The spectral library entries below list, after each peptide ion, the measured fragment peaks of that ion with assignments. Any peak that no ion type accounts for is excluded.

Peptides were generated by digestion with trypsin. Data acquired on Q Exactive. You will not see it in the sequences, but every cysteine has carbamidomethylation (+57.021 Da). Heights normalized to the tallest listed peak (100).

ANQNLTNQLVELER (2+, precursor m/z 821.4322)
101.071/17.8 "immonium Q"
175.119/39.7 "y1"
186.088/20.5 "b2"
228.135/6.3 "internal NL"
243.109/17.2 "internal NQ"
297.121/5.9 "b3-NH3"
304.162/21.3 "y2"
314.146/8.0 "b3"
417.245/22.0 "y3"
428.193/22.8 "b4"
524.244/5.5 "b5-NH3"
541.272/7.1 "b5"
546.288/39.8 "y4"
645.359/34.4 "y5"
758.440/29.3 "y6"
886.494/19.5 "y7"
1000.543/46.0 "y8"
1101.589/100.0 "y9"
1214.671/37.5 "y10"
1328.706/41.7 "y11"
Posterior probability: 99%